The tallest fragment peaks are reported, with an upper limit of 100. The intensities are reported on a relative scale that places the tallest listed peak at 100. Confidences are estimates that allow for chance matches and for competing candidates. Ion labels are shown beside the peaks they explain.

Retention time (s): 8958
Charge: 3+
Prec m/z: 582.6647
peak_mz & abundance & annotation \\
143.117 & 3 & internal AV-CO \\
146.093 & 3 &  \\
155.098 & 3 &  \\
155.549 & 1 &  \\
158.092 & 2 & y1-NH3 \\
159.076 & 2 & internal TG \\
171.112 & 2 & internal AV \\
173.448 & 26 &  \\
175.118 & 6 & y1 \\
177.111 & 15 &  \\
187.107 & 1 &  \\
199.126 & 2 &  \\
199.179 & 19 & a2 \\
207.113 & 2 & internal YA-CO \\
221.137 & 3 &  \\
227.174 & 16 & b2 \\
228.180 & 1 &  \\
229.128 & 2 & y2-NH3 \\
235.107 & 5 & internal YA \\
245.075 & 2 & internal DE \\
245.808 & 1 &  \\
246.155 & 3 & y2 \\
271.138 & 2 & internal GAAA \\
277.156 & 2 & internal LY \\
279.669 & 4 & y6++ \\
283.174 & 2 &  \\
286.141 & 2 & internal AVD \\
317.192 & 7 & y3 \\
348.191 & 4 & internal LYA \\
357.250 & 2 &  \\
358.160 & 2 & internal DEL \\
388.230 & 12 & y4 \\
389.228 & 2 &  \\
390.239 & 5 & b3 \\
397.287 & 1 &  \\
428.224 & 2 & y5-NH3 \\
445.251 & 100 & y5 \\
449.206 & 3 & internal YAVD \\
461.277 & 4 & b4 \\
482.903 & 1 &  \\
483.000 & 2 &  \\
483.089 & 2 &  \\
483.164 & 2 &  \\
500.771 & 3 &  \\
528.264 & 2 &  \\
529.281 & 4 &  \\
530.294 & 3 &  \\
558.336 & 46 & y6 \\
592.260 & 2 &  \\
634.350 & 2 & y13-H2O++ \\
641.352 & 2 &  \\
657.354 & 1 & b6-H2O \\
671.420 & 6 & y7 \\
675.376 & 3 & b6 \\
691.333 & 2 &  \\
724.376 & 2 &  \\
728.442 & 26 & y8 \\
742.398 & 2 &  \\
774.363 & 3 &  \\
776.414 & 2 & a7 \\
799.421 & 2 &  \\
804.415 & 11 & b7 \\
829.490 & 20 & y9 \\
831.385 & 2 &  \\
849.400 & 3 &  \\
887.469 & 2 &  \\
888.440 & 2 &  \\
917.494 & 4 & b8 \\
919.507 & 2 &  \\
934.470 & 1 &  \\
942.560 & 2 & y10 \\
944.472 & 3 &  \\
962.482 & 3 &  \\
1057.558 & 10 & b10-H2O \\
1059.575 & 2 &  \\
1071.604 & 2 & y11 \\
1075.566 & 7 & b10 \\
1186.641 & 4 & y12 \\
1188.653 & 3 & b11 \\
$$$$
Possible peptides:
1. ILYAVDELTGLIGAAAR	secure
Modified residues: none; Share of listed intensity explained: 76%; Source protein: Hydrolase (ABID13_000081, A0A3E2VFF4); Protein positions: 109-125; Precursor neutral mass: 1744.972 Da; Residues whose order the peaks leave open: none

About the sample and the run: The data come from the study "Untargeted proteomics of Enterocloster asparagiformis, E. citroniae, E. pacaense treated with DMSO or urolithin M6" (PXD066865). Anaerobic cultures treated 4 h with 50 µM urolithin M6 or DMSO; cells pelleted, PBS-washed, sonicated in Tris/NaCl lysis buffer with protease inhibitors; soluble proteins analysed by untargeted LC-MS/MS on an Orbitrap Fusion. Experimental condition: material: cell lysate; treatment: vehicle (DMSO); time: 4 h. The protease used was trypsin. Source instrument: Orbitrap Fusion.